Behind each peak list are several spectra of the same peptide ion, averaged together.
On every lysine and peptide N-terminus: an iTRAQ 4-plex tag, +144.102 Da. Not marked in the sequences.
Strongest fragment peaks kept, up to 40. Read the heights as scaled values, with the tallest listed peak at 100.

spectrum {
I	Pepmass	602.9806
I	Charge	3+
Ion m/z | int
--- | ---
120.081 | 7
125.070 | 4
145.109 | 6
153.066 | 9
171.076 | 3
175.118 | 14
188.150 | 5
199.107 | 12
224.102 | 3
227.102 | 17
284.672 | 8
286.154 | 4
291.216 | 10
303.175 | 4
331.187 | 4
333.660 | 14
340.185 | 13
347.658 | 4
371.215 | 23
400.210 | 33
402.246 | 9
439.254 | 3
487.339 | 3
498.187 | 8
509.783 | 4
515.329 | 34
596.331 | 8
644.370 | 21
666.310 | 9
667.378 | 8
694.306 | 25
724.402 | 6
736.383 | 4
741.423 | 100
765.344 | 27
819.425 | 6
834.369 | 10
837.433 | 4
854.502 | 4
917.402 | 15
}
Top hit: WS(+79.97)PVASTLPELVQR, secure, 99%
Mods: phosphorylation on S2; Chemical formula: C76[13C]3H128N20[15N]O25P; Monoisotopic mass: 1805.9199 Da; Bonds covered: 11 of 13; Protein's organism: Mus musculus; Order not fixed by the main ion series: P3-V4, S6-T7
What each peak is:
741.42 → y6
515.33 → y4
400.21 → b2-H3PO4
765.34 → b5
694.31 → b4
371.22 → y6^2
644.37 → y5
227.10 → int(PE)
175.12 → y1
340.19 → int(LPE)
199.11 → int(PE-CO)
834.37 → b6-H2O
402.25 → y3
666.31 → a4
498.19 → b2
596.33 → b4-H3PO4
145.11 → cleaved tag
724.40 → y6-NH3
303.18 → y2
331.19 → b1
854.50 → y7
439.25 → int(PELV)

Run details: Sampled organism(s): Mus musculus. Fragmentation by HCD.